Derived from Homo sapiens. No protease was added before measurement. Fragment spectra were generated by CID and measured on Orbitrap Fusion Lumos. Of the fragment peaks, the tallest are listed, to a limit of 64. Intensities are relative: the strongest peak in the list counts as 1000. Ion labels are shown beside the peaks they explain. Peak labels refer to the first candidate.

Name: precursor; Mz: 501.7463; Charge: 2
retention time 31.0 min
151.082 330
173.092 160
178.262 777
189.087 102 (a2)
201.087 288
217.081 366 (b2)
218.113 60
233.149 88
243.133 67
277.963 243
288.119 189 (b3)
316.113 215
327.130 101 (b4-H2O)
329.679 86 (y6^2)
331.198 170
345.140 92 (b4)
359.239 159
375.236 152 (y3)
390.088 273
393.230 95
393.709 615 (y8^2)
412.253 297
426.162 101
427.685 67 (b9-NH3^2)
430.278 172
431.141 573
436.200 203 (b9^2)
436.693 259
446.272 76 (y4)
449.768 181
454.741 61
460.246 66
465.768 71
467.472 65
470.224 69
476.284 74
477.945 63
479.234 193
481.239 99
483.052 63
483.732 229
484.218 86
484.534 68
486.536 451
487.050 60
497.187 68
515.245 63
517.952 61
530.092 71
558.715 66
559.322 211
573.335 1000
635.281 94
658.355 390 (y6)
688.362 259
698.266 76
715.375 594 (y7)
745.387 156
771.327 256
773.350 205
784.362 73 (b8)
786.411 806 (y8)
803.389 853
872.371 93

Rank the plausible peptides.
#1 SEAGPDARSL 99%
Probably co-isolated: AEDDPSRTL (2+, m/z 502.24): b2 (201.087); y2 (233.149); b3 (316.113); b4 (431.141); y4 (476.284); y5 (573.335); y6 (688.362); b7 (771.327); y7 (803.389); b8 (872.371)